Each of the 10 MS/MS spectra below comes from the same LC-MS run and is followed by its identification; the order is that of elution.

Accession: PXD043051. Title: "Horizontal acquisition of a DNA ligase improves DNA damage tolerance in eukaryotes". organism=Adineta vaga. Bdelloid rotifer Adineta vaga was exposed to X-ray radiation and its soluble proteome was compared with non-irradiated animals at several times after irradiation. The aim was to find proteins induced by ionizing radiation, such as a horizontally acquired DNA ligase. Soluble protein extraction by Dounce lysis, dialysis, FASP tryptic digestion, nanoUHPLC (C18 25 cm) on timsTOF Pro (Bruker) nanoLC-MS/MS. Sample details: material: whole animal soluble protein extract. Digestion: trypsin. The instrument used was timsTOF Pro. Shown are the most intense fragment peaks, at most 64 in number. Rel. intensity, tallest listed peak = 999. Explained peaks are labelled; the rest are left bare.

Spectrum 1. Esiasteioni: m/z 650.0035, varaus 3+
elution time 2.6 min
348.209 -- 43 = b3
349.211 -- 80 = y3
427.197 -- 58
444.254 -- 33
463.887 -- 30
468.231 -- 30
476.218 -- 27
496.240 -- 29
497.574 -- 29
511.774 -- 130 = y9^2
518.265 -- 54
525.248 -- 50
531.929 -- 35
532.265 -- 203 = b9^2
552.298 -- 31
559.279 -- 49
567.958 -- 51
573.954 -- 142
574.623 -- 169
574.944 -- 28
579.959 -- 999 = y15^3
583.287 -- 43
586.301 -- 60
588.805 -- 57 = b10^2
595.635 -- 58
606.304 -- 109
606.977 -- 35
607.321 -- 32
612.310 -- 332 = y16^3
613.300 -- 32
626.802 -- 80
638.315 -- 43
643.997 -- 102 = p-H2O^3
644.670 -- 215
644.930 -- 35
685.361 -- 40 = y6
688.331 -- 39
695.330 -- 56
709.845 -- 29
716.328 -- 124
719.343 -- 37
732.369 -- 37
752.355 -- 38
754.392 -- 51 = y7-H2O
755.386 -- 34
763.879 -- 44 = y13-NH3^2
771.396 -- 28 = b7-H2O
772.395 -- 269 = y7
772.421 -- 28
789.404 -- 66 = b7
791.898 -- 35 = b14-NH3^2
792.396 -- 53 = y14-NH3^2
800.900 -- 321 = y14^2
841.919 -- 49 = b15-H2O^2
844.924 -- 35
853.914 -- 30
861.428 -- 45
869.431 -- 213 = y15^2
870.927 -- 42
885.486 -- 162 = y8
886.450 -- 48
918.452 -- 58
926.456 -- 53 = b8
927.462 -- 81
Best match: LPHGQQQHHLSAQHTTK [99%]

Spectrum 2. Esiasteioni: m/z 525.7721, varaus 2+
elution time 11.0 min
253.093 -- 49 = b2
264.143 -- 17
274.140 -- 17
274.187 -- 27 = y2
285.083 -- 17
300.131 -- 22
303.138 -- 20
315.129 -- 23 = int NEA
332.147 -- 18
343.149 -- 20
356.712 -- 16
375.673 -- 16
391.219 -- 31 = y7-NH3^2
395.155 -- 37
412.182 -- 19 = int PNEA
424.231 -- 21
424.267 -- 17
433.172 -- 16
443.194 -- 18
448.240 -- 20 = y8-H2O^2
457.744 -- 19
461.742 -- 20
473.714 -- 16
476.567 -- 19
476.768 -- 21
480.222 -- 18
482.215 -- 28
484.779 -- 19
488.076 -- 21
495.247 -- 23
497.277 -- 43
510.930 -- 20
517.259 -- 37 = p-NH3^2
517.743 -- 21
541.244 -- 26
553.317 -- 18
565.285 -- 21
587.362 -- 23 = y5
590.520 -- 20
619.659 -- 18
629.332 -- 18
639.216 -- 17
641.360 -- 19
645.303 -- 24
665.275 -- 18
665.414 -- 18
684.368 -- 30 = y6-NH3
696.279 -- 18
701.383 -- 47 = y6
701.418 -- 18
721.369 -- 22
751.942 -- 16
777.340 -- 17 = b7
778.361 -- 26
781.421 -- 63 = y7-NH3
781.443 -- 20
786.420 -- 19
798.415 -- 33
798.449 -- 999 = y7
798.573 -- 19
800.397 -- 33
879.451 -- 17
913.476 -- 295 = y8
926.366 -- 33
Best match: HDPNEALVR [98%]

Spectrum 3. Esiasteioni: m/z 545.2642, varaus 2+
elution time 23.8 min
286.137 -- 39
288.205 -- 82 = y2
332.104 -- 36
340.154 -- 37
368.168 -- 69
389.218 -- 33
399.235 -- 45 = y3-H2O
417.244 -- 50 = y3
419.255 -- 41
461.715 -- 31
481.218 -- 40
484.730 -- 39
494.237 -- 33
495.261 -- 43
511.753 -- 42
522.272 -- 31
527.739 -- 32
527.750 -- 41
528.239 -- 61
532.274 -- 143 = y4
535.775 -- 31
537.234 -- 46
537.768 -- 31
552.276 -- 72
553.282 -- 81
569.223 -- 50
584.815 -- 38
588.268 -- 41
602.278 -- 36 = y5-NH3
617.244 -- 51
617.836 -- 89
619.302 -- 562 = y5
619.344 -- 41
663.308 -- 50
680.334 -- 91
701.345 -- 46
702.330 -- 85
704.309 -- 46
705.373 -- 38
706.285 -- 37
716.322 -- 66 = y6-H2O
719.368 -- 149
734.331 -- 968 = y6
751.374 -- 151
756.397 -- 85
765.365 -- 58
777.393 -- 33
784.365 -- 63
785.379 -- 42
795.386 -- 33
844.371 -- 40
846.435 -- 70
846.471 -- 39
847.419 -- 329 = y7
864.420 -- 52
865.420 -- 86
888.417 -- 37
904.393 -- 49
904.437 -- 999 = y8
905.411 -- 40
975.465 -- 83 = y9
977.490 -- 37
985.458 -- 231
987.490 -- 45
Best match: NAGLDSDEIR [99%]

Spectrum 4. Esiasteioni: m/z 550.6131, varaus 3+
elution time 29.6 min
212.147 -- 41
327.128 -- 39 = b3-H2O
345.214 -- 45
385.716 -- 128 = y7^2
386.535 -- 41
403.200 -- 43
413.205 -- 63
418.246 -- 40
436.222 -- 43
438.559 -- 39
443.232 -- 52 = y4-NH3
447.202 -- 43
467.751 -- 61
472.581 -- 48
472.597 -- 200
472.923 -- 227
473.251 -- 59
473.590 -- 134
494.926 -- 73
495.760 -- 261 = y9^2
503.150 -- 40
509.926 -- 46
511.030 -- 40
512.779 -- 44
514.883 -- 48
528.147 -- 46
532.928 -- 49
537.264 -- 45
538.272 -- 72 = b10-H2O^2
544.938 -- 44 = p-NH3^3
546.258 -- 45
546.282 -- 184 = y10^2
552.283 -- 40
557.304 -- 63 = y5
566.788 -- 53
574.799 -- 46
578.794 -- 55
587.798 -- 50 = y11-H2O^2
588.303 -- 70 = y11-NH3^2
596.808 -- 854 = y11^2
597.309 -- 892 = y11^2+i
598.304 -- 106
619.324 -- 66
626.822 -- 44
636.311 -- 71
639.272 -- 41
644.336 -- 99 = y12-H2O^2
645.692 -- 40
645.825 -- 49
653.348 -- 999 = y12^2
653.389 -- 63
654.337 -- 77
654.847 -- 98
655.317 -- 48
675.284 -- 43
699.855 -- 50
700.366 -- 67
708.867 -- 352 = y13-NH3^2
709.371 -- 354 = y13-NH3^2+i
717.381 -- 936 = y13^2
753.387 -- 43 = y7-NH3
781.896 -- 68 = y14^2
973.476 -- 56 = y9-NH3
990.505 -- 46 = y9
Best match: SEQLTTGYGRPLGDR [99%]

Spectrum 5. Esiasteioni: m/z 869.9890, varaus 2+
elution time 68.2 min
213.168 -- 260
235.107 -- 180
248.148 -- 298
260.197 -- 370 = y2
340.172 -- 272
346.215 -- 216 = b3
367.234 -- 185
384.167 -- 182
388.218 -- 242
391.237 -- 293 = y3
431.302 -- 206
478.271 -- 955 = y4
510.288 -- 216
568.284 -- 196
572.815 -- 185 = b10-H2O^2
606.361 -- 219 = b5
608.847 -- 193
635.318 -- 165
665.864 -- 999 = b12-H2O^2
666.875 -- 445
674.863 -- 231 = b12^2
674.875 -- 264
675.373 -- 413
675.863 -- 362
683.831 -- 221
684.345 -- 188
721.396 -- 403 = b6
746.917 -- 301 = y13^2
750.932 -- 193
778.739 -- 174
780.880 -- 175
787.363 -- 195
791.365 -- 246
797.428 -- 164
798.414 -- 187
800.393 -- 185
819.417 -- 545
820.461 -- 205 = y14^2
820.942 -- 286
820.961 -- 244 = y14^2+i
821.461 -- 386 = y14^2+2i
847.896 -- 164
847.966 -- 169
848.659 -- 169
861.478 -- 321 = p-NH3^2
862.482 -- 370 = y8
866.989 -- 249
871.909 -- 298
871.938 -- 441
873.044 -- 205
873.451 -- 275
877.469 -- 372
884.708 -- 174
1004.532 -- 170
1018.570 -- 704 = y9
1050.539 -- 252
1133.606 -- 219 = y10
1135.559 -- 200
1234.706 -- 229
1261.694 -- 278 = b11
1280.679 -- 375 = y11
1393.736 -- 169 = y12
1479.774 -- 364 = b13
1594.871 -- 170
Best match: VFVIFDRPTSVSMIK [99%]

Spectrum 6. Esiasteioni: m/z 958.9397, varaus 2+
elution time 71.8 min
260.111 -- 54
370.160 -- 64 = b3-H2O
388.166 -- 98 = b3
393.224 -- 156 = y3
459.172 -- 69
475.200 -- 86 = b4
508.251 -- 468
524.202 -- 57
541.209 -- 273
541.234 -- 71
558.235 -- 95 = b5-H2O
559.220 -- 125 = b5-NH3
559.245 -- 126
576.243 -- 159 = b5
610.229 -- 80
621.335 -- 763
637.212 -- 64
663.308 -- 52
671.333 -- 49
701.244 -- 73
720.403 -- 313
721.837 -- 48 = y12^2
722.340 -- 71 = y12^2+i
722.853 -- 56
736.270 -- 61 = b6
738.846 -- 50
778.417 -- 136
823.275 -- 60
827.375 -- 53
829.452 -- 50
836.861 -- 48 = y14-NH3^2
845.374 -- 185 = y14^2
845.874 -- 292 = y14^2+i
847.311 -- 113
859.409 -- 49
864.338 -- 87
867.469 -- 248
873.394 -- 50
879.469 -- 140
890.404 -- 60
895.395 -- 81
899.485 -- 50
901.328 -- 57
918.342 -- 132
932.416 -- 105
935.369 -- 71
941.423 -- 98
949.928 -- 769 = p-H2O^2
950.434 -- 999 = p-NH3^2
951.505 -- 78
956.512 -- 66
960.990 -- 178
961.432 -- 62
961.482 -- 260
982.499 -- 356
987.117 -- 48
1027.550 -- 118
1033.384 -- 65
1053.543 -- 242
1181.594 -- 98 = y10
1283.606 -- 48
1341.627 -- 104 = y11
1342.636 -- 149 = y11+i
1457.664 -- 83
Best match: QVC(cam)STC(cam)NADFVLEFAR [85%]

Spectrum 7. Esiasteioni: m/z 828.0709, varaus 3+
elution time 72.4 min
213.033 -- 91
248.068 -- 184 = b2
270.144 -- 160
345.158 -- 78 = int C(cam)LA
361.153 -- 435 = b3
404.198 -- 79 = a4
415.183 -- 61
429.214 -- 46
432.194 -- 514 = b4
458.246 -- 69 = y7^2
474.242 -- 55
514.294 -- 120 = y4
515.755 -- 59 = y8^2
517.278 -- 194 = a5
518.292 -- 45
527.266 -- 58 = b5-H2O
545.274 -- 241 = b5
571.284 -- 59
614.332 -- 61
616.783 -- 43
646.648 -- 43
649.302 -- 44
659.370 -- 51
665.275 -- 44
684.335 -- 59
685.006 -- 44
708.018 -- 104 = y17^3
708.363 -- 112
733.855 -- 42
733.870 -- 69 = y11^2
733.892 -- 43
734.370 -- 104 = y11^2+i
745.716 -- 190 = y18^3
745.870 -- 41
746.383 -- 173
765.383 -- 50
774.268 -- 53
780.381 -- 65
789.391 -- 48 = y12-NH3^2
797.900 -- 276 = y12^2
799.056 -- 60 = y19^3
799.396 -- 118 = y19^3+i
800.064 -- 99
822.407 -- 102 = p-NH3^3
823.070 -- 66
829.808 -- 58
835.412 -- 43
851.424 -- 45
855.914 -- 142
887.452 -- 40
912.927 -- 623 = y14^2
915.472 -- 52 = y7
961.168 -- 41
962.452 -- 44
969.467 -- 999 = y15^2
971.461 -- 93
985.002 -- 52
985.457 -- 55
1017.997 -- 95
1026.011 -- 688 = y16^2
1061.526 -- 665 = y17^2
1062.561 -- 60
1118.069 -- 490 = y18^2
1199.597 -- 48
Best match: SC(cam)LALIDDQHIWDMNRPLER [99%]

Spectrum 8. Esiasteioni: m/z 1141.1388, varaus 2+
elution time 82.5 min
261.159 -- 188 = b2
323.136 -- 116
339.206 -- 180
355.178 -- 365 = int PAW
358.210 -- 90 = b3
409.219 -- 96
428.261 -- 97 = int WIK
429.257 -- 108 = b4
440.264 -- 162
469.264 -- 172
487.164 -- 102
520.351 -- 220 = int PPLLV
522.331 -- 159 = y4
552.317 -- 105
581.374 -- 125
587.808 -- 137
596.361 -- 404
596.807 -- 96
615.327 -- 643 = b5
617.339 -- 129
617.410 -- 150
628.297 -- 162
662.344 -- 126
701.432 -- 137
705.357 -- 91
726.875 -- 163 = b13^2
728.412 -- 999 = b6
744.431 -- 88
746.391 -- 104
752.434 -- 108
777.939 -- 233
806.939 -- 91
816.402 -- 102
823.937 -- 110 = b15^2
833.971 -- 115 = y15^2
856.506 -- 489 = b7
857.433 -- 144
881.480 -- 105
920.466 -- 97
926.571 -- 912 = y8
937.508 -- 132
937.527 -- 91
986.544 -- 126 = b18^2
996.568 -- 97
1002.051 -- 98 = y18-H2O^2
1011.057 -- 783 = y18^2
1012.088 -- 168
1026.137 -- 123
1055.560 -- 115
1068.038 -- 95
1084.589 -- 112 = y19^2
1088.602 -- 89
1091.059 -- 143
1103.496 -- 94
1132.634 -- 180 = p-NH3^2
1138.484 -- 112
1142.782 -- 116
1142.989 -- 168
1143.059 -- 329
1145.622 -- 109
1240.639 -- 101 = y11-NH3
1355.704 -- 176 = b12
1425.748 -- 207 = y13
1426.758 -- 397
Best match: LFPAWIKPADSEPPPLLVYK [99%]

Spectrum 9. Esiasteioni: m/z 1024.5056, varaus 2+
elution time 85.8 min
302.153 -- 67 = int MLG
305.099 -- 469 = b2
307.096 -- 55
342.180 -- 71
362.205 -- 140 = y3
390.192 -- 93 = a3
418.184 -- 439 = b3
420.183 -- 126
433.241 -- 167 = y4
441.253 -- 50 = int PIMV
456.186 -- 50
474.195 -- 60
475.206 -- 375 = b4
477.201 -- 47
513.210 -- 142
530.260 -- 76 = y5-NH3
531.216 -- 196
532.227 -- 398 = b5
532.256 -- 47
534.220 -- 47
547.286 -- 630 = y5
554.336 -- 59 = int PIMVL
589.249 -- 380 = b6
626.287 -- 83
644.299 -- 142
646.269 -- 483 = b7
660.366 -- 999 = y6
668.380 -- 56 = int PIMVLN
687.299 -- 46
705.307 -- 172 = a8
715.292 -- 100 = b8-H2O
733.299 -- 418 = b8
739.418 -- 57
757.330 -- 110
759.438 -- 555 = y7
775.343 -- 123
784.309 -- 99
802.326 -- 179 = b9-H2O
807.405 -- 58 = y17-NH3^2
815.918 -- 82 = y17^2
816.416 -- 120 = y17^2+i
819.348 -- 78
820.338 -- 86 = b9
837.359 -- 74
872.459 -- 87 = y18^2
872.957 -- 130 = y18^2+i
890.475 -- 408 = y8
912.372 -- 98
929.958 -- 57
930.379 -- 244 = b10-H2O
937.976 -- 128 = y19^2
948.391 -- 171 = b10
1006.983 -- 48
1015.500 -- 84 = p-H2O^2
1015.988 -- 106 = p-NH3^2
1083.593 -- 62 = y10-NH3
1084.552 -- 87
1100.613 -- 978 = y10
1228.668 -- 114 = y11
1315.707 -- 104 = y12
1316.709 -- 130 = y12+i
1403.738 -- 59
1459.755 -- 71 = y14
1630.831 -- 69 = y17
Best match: (ac)-MMLGGGGSSQPIMVLNANTK [99%]

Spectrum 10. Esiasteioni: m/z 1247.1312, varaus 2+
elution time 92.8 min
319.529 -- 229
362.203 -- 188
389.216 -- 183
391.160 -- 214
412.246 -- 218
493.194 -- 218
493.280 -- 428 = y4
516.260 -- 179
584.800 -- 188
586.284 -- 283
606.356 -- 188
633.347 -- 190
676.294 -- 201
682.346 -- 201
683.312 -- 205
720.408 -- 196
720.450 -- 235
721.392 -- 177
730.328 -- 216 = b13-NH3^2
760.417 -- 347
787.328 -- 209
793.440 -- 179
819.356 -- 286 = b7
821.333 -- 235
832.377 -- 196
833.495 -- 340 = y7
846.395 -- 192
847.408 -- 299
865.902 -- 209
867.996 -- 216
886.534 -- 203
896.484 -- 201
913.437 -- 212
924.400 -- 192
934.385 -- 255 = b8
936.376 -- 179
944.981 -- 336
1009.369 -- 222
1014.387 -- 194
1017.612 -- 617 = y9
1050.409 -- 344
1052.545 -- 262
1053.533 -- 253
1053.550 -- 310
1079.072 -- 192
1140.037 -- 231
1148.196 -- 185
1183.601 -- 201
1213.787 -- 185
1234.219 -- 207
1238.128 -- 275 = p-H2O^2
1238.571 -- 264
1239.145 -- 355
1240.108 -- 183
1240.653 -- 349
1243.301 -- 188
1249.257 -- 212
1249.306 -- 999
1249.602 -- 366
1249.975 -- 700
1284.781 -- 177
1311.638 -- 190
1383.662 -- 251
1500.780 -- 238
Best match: FDKPSEDDDQSVLLANIIAQFK [90%]